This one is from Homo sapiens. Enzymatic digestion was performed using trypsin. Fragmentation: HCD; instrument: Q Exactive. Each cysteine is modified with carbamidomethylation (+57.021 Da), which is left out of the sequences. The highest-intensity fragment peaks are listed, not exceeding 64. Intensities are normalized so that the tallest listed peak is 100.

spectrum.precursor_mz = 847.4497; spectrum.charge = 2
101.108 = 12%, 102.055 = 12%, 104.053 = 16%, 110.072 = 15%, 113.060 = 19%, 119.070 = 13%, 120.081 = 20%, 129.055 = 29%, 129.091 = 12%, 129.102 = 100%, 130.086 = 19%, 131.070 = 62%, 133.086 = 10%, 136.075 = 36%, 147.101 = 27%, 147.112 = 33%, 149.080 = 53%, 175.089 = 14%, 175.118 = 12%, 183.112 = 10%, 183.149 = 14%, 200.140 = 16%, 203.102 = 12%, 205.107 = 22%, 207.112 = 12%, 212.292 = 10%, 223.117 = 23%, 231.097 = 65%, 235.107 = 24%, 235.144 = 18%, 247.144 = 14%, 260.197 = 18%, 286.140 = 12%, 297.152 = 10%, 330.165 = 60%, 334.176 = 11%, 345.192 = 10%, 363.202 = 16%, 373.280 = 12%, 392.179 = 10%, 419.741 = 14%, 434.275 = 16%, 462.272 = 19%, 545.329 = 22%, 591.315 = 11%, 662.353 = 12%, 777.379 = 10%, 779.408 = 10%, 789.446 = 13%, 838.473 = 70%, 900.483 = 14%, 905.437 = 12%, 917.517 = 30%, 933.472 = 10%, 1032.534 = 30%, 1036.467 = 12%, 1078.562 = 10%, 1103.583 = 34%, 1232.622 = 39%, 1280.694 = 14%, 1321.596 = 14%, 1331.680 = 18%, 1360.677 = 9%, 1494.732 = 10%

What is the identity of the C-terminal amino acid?
K, lysine.

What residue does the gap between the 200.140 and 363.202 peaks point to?
Observed difference: 163.062. Matching residue: tyrosine (Y). Residue mass: 163.063.

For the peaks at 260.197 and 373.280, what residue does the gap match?
The two peaks differ by 113.083; this matches leucine or isoleucine (L/I), residue mass 113.084.

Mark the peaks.
y1-18 = 129.102, y11 = 1232.622, immonium Y = 136.075, y10 = 1103.583, y1 = 147.112, y9 = 1032.534, y8 = 917.517, y5 = 545.329, y1-17 = 130.086, b4 = 462.272, y12 = 1331.680, y2 = 260.197, immonium M = 104.053, a4 = 434.275, b3 = 363.202, b2 = 200.140, y8-17 = 900.483, b12 = 1321.596, y7 = 789.446, immonium E = 102.055, a1 = 101.108, b9 = 1036.467, b8 = 905.437, b6 = 662.353, y3 = 373.280, int LGD = 286.140, b5 = 591.315, int AYV = 334.176, b3-18 = 345.192, b2-17 = 183.112, y13 = 1494.732, int YVE = 392.179, b7 = 777.379

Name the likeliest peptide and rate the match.
KAYVEAN(deam)QMLGDLIK (prob. 99%)